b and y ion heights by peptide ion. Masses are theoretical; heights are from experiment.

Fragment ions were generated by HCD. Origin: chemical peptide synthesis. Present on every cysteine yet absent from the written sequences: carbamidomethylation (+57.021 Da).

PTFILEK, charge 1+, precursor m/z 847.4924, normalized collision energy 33
147.113[12%][y(1)]  199.108[18%][b(2)]  276.155[10%][y(2)]  346.176[100%][b(3)]
389.239[35%][y(3)]  459.260[76%][b(4)]  502.324[19%][y(4)]  572.344[24%][b(5)]
649.392[15%][y(5)]  701.387[16%][b(6)]  750.440[7%][y(6)]

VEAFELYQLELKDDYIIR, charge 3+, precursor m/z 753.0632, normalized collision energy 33
175.119[17%][y(1)]  229.118[100%][b(2)]  288.203[6%][y(2)]  300.155[32%][b(3)]
401.287[5%][y(3)]  461.753[4%][y(7)²⁺]  518.295[4%][y(8)²⁺]  564.350[27%][y(4)]
582.817[2%][y(9)²⁺]  639.359[9%][y(10)²⁺]  679.377[19%][y(5)]  689.350[1%][b(6)]
703.388[11%][y(11)²⁺]  784.920[33%][y(12)²⁺]  794.404[30%][y(6)]  841.462[33%][y(13)²⁺]
905.983[30%][y(14)²⁺]  922.499[29%][y(7)]  979.517[24%][y(15)²⁺]  1015.036[43%][y(16)²⁺]
1035.583[30%][y(8)]  1079.557[10%][y(17)²⁺]  1164.626[36%][y(9)]  1277.710[36%][y(10)]
1405.769[17%][y(11)]  1568.832[11%][y(12)]

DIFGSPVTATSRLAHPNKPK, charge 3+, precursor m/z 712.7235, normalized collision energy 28
147.113[10%][y(1)]  229.118[33%][b(2)]  244.166[4%][y(2)]  372.261[3%][y(3)]
376.187[6%][b(3)]  433.208[5%][b(4)]  520.240[5%][b(5)]  583.356[11%][y(5)]
660.381[2%][y(12)²⁺]  710.905[10%][y(13)²⁺]  720.415[4%][y(6)]  760.439[8%][y(14)²⁺]
808.965[76%][y(15)²⁺]  825.934[2%][b(16)²⁺]  852.481[16%][y(16)²⁺]  880.992[75%][y(17)²⁺]
947.003[4%][b(18)²⁺]  954.526[100%][y(18)²⁺]

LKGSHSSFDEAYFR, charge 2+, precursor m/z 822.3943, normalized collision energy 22
175.119[9%][y(1)]  242.186[16%][b(2)]  485.251[12%][y(3)]  523.299[20%][b(5)]
556.288[9%][y(4)]  610.331[12%][b(6)]  685.330[31%][y(5)]  701.805[100%][y(12)²⁺]
765.852[25%][y(13)²⁺]  947.426[10%][y(7)]  959.458[26%][b(9)]  1034.458[13%][y(8)]
1121.490[30%][y(9)]  1258.549[12%][y(10)]  1402.602[16%][y(12)]

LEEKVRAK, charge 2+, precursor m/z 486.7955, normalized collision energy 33
147.113[85%][y(1)]  218.150[14%][y(2)]  243.134[54%][b(2)]  365.732[30%][y(6)²⁺]
374.251[16%][y(3)]  378.224[12%][b(6)²⁺]  430.253[45%][y(7)²⁺]  473.319[59%][y(4)]
601.414[54%][y(5)]  730.457[100%][y(6)]  859.500[38%][y(7)]

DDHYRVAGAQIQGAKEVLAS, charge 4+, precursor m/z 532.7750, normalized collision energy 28
106.050[80%][y(1)]  177.087[35%][y(2)]  344.146[2%][b(5)²⁺]  368.120[5%][b(3)]
371.841[4%][b(10)³⁺]  429.199[6%][b(7)²⁺]  457.709[2%][b(8)²⁺]  493.228[16%][b(9)²⁺]
557.257[100%][b(10)²⁺]  580.620[44%][b(16)³⁺]  613.643[54%][b(17)³⁺]  613.799[29%][b(11)²⁺]
633.346[5%][y(18)³⁺]  651.338[26%][b(18)³⁺]  675.017[7%][b(19)³⁺]  677.829[20%][b(12)²⁺]
706.339[14%][b(13)²⁺]  741.858[21%][b(14)²⁺]  774.436[14%][y(8)]  805.905[7%][b(15)²⁺]
857.390[4%][b(7)]  870.427[16%][b(16)²⁺]  919.961[20%][b(17)²⁺]  976.503[4%][b(18)²⁺]
985.449[5%][b(9)]  1113.507[8%][b(10)]  1226.591[3%][b(11)]

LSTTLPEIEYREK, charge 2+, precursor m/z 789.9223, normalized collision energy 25
201.123[1%][b(2)]  403.219[11%][b(4)]  516.303[11%][b(5)]  532.275[10%][y(8)²⁺]
588.817[5%][y(9)²⁺]  595.320[5%][y(4)]  639.340[4%][y(10)²⁺]  689.864[10%][y(11)²⁺]
724.362[6%][y(5)]  733.380[5%][y(12)²⁺]  837.446[4%][y(6)]  966.489[3%][y(7)]
1063.542[100%][y(8)]  1176.626[6%][y(9)]  1277.674[3%][y(10)]  1378.721[1%][y(11)]

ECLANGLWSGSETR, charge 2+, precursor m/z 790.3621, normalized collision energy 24
175.119[4%][y(1)]  276.167[10%][y(2)]  290.081[28%][b(2)]  403.165[23%][b(3)]
405.209[7%][y(3)]  474.202[13%][b(4)]  492.241[7%][y(4)]  549.263[29%][y(5)]
553.765[1%][y(10)²⁺]  588.245[8%][b(5)]  589.283[3%][y(11)²⁺]  636.295[71%][y(6)]
645.266[6%][b(6)]  645.826[8%][y(12)²⁺]  725.841[4%][y(13)²⁺]  758.350[10%][b(7)]
822.374[100%][y(7)]  935.458[18%][y(8)]  944.429[6%][b(8)]  992.480[55%][y(9)]
1031.462[3%][b(9)]  1088.483[2%][b(10)]  1106.522[54%][y(10)]  1177.560[39%][y(11)]
1290.644[20%][y(12)]  1304.558[2%][b(12)]

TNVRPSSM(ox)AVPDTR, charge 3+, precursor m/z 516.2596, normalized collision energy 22
216.098[11%][b(2)]  244.627[15%][y(4)²⁺]  276.167[21%][y(2)]  294.161[3%][y(5)²⁺]
315.166[2%][b(3)]  403.197[3%][y(7)²⁺]  445.213[14%][b(8)²⁺]  471.267[3%][b(4)]
480.732[51%][b(9)²⁺]  488.246[100%][y(4)]  530.266[26%][b(10)²⁺]  538.756[3%][y(10)²⁺]
587.315[5%][y(5)]  616.806[11%][y(11)²⁺]  658.352[11%][y(6)]  666.340[27%][y(12)²⁺]
723.362[7%][y(13)²⁺]  742.384[3%][b(7)]  889.420[4%][b(8)]  960.457[20%][b(9)]
1059.525[5%][b(10)]